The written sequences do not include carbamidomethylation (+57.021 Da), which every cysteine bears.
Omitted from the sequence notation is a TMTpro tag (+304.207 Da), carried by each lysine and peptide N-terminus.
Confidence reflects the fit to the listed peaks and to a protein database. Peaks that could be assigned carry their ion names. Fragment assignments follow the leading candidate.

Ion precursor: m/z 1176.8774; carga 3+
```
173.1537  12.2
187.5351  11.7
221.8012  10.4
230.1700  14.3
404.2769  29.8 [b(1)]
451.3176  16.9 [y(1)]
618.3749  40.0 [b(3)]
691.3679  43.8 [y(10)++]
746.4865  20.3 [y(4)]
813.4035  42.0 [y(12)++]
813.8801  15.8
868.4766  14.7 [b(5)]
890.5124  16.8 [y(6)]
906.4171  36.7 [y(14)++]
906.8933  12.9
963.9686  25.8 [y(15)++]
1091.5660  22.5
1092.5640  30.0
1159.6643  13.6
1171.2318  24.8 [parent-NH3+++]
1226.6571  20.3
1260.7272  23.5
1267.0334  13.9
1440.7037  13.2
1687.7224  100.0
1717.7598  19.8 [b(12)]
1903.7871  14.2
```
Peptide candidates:
* VVDYSQFQESDDADEDYGRDSGPPTK (probable, 90%)
Formula: C139[13C]14H228N34[15N]4O57
Calculated monoisotopic mass: 3527.6462 Da
Precursor error: -10.1 ppm
Bond coverage: 10 of 25
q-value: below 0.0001
Neutral mass: 3527.610 Da
Order not shown by the fragments: V2-D3, Y4-S5, Q6-D11, A13-D14, E15-D16, Y17-D20, S21-G22, P23-T25

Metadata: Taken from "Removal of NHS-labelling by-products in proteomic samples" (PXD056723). Species listed for the study: Homo sapiens and Bos taurus. The sample: strain: Expi293; material: cell line tryptic peptides; treatment: Tris quench. Proteins were subjected to digestion with trypsin. Instrument = Orbitrap Ascend; fragmentation = HCD.